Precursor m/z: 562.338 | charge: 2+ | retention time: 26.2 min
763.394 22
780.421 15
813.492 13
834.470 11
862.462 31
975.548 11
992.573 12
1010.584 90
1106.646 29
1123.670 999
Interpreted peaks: 763.39 is b(7)-NH3, 780.42 is b(7), 813.49 is y(7), 862.46 is b(8)-NH3, 975.55 is b(9)-NH3, 992.57 is b(9), 1123.67 is prec
Top candidate: GPRNAQRVLL
How sure: highly likely
PTMs: none
Elemental formula: C48H86N18O13
Theoretical neutral mass: 1122.6622 Da
Cleavages seen: 3 of 9
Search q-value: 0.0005
Taxon: Homo sapiens
Observed mass: 1122.661 Da
Residues the ladder does not order: G1-R3, N4-R7, V8-L9

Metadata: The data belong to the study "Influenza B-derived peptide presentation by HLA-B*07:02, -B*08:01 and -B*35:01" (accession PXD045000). Sample source (organism): Homo sapiens. Sample details: strain: C1R.B*07:02; material: B-lymphoblastoid cells; genotype: transfected with HLA-B*07:02; treatment: uninfected; extract: HLA class I peptides immunopurified with W6/32 antibody; fraction: pool 5. The experiment did not involve protease digestion of the sample. The instrument used was Q Exactive.